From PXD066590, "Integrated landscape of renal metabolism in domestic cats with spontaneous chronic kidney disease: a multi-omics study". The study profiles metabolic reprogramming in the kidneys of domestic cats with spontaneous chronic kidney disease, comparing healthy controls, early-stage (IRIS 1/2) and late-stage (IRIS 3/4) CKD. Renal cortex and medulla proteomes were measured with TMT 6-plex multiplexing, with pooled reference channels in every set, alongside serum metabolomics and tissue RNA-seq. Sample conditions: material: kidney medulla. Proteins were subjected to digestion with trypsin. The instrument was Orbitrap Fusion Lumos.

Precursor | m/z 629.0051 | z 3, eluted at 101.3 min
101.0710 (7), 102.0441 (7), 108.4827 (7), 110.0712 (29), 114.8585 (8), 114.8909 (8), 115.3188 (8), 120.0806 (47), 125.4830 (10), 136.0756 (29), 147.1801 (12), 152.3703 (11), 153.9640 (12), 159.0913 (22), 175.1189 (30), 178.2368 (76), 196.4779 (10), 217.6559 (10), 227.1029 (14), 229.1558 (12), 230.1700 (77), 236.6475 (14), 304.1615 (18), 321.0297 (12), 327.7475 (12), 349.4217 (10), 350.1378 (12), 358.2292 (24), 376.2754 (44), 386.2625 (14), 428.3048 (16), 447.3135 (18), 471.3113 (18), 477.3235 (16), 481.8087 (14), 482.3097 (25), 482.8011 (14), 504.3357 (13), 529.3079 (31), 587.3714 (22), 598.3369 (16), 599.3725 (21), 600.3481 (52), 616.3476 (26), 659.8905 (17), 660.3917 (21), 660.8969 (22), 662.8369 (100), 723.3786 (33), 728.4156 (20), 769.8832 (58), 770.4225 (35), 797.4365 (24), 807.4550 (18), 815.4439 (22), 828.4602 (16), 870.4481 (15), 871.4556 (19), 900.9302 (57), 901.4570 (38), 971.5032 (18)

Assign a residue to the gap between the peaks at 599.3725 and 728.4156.
That is a gap of 129.0431, so it matches glutamate (E) (residue mass 129.0426).

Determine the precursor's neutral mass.
Using (m/z − 1.00728) × 3, the mass is 1883.993 Da.

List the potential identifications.
[TMT6plex]-QIQESVTFASQVYR [high, 99%]

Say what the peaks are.
imm. Q = 101.0710, imm. F = 120.0806, imm. Y = 136.0756, y1 = 175.1189, cleaved tag = 230.1700, b1 = 358.2292, b2 = 471.3113, b3 = 599.3725, y6 = 723.3786, b4 = 728.4156, b5-H2O = 797.4365, b5 = 815.4439, y7 = 870.4481, y8 = 971.5032

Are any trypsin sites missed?
No missed cleavages.

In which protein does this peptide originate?
Ankyrin 2 (ANK2, A0ABI7Y0V4), residues 1332 to 1345.

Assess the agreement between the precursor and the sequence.
Theoretical m/z = 629.0054, thus error = -0.5 ppm.